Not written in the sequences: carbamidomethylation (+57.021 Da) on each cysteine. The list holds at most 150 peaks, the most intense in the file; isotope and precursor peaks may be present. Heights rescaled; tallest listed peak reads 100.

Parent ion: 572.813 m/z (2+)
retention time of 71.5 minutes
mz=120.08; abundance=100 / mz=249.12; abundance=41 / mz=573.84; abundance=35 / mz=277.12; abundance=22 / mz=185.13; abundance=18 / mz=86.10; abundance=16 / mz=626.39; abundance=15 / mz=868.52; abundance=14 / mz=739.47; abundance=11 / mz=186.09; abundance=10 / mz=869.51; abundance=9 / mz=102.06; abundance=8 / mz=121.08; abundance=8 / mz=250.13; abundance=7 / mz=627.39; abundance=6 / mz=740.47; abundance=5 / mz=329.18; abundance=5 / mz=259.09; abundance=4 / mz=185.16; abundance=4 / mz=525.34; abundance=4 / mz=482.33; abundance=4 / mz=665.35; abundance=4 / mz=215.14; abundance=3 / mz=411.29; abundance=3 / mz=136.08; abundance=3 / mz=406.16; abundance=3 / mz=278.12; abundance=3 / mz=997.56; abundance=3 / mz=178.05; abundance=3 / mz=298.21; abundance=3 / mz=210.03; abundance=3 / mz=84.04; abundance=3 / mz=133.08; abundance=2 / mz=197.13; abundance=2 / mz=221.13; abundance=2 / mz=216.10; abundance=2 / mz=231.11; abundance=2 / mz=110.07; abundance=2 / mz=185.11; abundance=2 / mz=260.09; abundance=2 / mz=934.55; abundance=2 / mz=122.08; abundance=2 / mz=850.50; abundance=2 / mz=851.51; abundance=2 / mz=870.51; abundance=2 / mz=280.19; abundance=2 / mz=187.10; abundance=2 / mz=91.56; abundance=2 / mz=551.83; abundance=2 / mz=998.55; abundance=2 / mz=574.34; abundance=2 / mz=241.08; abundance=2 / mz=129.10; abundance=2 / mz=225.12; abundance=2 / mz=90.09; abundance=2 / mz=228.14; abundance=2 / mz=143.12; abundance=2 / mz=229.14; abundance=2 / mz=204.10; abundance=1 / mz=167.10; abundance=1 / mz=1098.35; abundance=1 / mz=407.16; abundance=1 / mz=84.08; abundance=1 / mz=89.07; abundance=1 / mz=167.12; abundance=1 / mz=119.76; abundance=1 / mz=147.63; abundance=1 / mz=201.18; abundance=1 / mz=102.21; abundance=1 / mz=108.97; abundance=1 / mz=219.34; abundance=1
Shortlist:
  FEELTNLIR(+10): 0.99
Formula: C45[13C]6H83N9[15N]4O16 | Calculated mass: 1143.6163 Da | Bonds covered: 8 of 8 | Neutral mass: 1143.611 Da
Ion assignments: imm. F (120.08), a(2) (249.12), b(2) (277.12), y(1) (185.13), imm. L/I (86.10), y(5) (626.39), y(7) (868.52), y(6) (739.47), y(7) iso1 (869.51), imm. E (102.06), imm. F iso1 (121.08), a(2) iso1 (250.13), int(LTN) (329.18), int(EE) (259.09), y(4) (525.34), int(LT) (215.14), y(3) (411.29), b(3) (406.16), b(2) iso1 (278.12), y(8) (997.56), y(2) (298.21), imm. E-H2O (84.04), int(LT-H2O) (197.13), int(TN) (216.10), y(7)-H2O (850.50), y(7)-H2O iso1 (851.51), y(7) iso2 (870.51), int(EE-H2O) (241.08), int(NL) (228.14), b(3) iso1 (407.16), y(1)-H2O (167.12)

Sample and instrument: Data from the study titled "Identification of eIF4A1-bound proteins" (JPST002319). Sample organism: Homo sapiens. The study identifies proteins bound to the translation initiation factor eIF4A1 in HEK293 cells. Lysates from unlabelled naive cells and heavy-labelled cells expressing SBP-tagged eIF4A1 were subjected to streptavidin pulldown and pooled for a single SILAC LC-MS/MS analysis. SILAC labelling (light naive, heavy SBP-eIF4A1); streptavidin pulldown from lysates; pulldowns pooled; LC-MS/MS on Q Exactive. Recorded for this sample: strain: HEK293; material: cells; extract: streptavidin pulldown; silac mix: light naive cells vs heavy SBP-tagged eIF4A1-expressing cells. For digestion, trypsin was used. Mass spectrometer used: Q Exactive.